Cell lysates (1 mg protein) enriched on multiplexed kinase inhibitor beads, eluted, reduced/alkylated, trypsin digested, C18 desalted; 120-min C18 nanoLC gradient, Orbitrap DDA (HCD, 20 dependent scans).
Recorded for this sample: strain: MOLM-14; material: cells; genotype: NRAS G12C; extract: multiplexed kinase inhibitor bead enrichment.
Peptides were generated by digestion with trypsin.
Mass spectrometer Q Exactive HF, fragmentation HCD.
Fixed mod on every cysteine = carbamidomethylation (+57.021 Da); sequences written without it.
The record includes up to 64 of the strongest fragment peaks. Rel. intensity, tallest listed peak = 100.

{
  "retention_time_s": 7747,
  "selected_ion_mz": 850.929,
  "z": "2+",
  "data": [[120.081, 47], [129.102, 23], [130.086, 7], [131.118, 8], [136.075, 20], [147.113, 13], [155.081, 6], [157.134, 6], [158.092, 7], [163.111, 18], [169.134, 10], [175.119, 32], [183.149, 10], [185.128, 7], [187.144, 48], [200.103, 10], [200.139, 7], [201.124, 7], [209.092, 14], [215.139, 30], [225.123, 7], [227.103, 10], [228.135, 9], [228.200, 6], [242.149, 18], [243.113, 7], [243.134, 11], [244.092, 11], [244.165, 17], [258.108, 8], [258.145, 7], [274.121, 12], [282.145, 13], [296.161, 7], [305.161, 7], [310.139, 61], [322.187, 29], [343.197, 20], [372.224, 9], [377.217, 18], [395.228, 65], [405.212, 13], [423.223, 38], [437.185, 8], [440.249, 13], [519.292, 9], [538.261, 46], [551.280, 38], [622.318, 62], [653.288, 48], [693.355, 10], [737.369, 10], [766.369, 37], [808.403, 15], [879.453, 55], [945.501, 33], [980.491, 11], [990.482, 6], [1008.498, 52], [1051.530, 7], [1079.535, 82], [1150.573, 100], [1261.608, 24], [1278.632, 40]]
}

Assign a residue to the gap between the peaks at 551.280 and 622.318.
The gap amounts to 71.038; the matching residue is alanine (A) at residue mass 71.037.

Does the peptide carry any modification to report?
Yes, the peptide has cyclisation to pyroglutamate on the N-terminus.

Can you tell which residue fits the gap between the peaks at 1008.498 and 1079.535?
With a residue mass of 71.037, alanine (A) matches the gap of 71.037.

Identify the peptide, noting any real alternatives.
[Gln->pyro-Glu]-QPTLQAAELIDSEFR - 0.99

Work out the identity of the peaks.
120.081 = immonium F | 158.092 = y1-NH3 | 175.119 = y1 | 187.144 = int. TL-CO | 200.103 = int. QA | 209.092 = b2 | 215.139 = int. TL | 225.123 = int. EL-H2O | 242.149 = int. LQ | 243.134 = int. EL | 282.145 = a3 | 305.161 = y2-NH3 | 310.139 = b3 | 322.187 = y2 | 343.197 = int. TLQ | 395.228 = a4 | 405.212 = b4-H2O | 423.223 = b4 | 440.249 = int. PTLQ | 538.261 = y4 | 551.280 = b5 | 622.318 = b6 | 653.288 = y5 | 693.355 = b7 | 766.369 = y6 | 879.453 = y7 | 990.482 = y8-H2O | 1008.498 = y8 | 1079.535 = y9 | 1150.573 = y10 | 1261.608 = y11-NH3 | 1278.632 = y11
Another precursor seems to contribute: LCYVALDFEQEMATAASSSSLEK, 3+, precursor 850.73. Ions: 147.113 = y1 | 274.121 = b2 | 437.185 = b3 | 737.369 = y7 | 808.403 = y8 | 980.491 = y10 | 1051.530 = y11